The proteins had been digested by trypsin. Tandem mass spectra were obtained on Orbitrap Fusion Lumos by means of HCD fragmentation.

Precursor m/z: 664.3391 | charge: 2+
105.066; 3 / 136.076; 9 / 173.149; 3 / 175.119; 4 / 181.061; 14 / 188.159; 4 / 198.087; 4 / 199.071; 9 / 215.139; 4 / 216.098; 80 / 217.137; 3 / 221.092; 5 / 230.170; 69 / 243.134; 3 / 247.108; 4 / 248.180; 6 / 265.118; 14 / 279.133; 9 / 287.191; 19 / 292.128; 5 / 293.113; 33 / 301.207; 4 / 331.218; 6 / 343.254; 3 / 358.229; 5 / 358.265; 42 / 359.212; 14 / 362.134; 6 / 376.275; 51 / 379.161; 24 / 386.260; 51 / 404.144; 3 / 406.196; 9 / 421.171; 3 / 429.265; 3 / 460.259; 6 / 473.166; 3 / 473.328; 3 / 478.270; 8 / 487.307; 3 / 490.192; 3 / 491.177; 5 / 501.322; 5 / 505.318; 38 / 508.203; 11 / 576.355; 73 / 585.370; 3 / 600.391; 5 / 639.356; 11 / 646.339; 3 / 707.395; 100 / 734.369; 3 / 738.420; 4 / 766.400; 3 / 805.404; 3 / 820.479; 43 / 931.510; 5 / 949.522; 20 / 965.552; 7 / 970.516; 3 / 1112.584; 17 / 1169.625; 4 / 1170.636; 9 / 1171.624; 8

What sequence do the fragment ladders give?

Converting the precursor at m/z 664.3391 (2+) to neutral mass gives 1326.664 Da.

y series, read from the C-terminus, beginning at water plus a proton (19.018):
y1 376.275: +357.257 = K(+229.16)
y2 505.318: +129.043 = E
y3 576.355: +71.037 = A
y4 707.395: +131.040 = M
y5 820.479: +113.084 = L/I
y6 949.522: +129.043 = E
y7 1112.584: +163.062 = Y
End of the y ladder to MH+: 215.09 = maybe N + T, or Q + S; order not shown

The b-ion series, read from the N-terminus, with a start of 1.007 (one proton):
b2 216.098: +215.091 = maybe N + T, or Q + S; order not shown
b3 379.161: +163.063 = Y
b4 508.203: +129.042 = E

Partial sequence: [gap 215.091]YELMAEK(+229.16). Read L as L or I.

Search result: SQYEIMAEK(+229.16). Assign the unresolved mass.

The gap of 215.091 is SQ, calculated 215.091.
The peptide's calculated mass is 1326.669 Da.

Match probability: 0.99
Labelled peaks: 376.275 is y1 | 505.318 is y2 | 576.355 is y3 | 707.395 is y4 | 820.479 is y5 | 949.522 is y6 | 1112.584 is y7 | 216.098 is b2 | 379.161 is b3 | 508.203 is b4 | 358.265 is y1-H2O | 487.307 is y2-H2O | 931.510 is y6-H2O | 198.087 is b2-H2O | 199.071 is b2-NH3 | 362.134 is b3-NH3 | 490.192 is b4-H2O | 491.177 is b4-NH3 | 215.139 is internal-EI-CO | 243.134 is internal-EI | 265.118 is internal-YE-CO | 292.128 is internal-QY | 293.113 is internal-YE | 406.196 is internal-YEI | 421.171 is internal-QYE | 136.076 is immonium Y | 230.170 is whole tag